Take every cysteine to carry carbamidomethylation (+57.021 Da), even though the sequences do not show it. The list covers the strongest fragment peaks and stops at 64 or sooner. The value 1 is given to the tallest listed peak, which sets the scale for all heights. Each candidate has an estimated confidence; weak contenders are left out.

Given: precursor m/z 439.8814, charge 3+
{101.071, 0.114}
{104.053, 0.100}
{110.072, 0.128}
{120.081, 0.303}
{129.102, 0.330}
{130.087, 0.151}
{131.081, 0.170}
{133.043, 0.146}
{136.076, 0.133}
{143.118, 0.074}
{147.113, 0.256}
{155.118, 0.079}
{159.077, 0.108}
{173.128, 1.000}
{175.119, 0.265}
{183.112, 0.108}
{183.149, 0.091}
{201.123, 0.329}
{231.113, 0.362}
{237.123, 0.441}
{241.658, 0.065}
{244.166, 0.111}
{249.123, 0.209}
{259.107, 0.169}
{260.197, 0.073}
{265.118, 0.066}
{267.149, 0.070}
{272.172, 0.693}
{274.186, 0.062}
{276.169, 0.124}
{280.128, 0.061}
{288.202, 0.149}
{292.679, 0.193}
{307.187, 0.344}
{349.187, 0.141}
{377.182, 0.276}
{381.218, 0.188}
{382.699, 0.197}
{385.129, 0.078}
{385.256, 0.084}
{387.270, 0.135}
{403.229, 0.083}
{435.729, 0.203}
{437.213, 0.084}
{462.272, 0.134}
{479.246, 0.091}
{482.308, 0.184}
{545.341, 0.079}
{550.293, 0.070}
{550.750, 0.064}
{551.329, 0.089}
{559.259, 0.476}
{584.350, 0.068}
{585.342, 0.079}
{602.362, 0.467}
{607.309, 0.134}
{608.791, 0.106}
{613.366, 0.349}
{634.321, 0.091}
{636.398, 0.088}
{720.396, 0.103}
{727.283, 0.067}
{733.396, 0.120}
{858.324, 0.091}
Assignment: TVCSHVENMLK
Estimated confidence: 99%
PTMs: only the fixed ones
Monoisotopic mass: 1316.6217 Da
Precursor error: +0.5 ppm
Share of listed intensity explained: 33%
Cleavages seen: 8 of 10
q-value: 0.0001
Observed mass: 1316.622 Da
Ion assignments: [(104.053, "M immonium"), (110.072, "H immonium"), (129.102, "y1-H2O"), (130.087, "y1-NH3"), (133.043, "C(cam) immonium"), (147.113, "y1"), (173.128, "a2"), (183.112, "b2-H2O"), (201.123, "b2"), (260.197, "y2"), (385.129, "CSH internal"), (435.729, "y7²⁺"), (479.246, "y8²⁺"), (550.750, "y9-NH3²⁺"), (559.259, "y9²⁺"), (608.791, "y10²⁺"), (634.321, "y5"), (733.396, "y6")]

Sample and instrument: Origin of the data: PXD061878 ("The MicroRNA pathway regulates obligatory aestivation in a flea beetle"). The sample originates from Psylliodes chrysocephalus. Sample conditions: material: whole body, adult females (pool of 4). Enzyme used for proteolysis: trypsin. Instrument: Q Exactive, HCD.